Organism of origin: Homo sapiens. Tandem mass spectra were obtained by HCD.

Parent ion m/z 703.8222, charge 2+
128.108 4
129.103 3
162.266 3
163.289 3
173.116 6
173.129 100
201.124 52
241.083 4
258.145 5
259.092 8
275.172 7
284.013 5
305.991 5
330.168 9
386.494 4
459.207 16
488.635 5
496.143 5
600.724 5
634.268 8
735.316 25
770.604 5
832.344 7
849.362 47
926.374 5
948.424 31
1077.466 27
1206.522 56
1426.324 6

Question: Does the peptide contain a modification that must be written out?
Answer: No, none.

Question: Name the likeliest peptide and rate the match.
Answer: TVEEVNTDEDQK
Probability: 99%

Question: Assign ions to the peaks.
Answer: y2+ 275.172; y5+ 634.268; y6+ 735.316; y7+ 849.362; y8+ 948.424; y9+ 1077.466; y10+ 1206.522; b2+ 201.124; b3+ 330.168; b4+ 459.207; y1-H2O+ 129.103; y2-NH3+ 258.145; y7-NH3+ 832.344; a2+ 173.129; int EE-H2O 241.083; int EE 259.092

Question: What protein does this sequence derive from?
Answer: TIMELESS-interacting protein (TIPIN, Q9BVW5), residues 238 to 249.

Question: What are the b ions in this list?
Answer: b2, b3 and b4.

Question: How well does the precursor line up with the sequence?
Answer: The error is +6.4 ppm, given a calculated m/z of 703.8177.

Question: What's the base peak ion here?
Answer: At m/z 173.129: a2+, corresponding to the first 2 residues (TV), charge 1+, minus CO.